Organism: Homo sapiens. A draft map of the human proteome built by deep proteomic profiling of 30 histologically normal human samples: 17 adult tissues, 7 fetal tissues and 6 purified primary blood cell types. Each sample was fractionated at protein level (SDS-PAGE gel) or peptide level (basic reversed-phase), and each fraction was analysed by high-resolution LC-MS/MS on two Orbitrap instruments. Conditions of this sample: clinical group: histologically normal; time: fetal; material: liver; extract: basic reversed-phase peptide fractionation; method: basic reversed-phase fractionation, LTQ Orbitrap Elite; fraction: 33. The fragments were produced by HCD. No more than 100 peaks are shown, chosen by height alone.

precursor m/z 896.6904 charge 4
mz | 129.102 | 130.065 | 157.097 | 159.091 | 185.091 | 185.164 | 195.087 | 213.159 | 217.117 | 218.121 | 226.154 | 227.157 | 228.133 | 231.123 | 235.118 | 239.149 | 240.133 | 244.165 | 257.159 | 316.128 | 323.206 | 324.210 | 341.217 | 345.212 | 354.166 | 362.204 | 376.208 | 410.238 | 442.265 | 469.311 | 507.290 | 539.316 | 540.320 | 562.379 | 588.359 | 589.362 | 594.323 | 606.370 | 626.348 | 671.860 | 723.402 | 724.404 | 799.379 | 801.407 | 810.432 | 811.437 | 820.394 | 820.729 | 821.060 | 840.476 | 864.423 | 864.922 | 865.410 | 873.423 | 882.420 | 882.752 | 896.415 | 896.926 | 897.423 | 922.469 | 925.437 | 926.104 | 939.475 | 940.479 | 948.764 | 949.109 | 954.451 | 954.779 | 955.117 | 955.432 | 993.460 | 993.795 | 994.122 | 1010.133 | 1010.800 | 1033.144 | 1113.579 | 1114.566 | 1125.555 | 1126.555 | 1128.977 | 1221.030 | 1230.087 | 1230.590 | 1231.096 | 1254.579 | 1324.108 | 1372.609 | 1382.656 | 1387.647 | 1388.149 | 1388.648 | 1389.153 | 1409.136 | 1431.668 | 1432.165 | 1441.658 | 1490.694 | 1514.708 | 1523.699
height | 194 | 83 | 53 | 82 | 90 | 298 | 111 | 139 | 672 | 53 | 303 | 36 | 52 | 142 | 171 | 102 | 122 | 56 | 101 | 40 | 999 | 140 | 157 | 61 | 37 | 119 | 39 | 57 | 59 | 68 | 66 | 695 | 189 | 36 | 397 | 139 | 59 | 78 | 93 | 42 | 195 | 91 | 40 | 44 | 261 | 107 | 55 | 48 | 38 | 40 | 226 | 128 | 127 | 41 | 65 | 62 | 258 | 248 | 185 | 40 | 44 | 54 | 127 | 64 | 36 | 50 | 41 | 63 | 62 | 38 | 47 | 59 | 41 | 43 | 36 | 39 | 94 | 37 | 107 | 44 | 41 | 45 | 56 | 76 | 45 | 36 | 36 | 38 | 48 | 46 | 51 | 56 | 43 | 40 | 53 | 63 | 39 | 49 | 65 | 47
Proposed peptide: IVQKHPHTGDTKEEKDKDDQEWESPSPPKPT, 0.99
Formula: C155H239N43O55
Mass error: +2.7 ppm
Backbone bonds with an ion: 19 of 30
Organism: Homo sapiens
Order not shown by the fragments: I1-V2, P6-H7, T8-D10, T11-K12, E13-D16, K17-D19, P30-T31
Peaks accounted for: 217.117 y2 | 345.212 y3 | 442.265 y4 | 539.316 y5 | 626.348 y6 | 723.402 y7 | 362.204 y7++ | 810.432 y8 | 939.475 y9 | 1125.555 y10 | 1254.579 y11 | 1382.656 y12 | 1372.609 y24++ | 993.460 y26+++ | 213.159 b2 | 341.217 b3 | 469.311 b4 | 606.370 b5 | 840.476 b7 | 1113.579 b10 | 671.860 b12++ | 922.469 b16++ | 1230.087 b21++ | 820.394 b21+++ | 882.420 b22+++ | 1387.647 b23++ | 925.437 b23+++ | 954.451 b24+++ | 323.206 b3-H2O | 226.154 b4-H2O++ | 588.359 b5-H2O | 1514.708 b26-NH3++ | 185.164 a2 | 157.097 SP-CO internal | 185.091 SP internal | 228.133 VQ internal | 235.118 HP internal | 257.159 QK internal | 316.128 EW internal | 410.238 SPPK internal | 507.290 PSPPK internal | 159.091 immonium W | 218.121 y2 13C | 324.210 b3-H2O 13C | 540.320 y5 13C | 589.362 b5-H2O 13C | 724.404 y7 13C | 811.437 y8 13C | 820.729 b21+++ 13C | 821.060 b21+++ 13C2 | 882.752 b22+++ 13C | 940.479 y9 13C | 954.779 b24+++ 13C | 955.117 b24+++ 13C2 | 993.795 y26+++ 13C | 994.122 y26+++ 13C2 | 1126.555 y10 13C | 1230.590 b21++ 13C | 1231.096 b21++ 13C2 | 1388.149 b23++ 13C | 1388.648 b23++ 13C2 | 1389.153 b23++ 13C3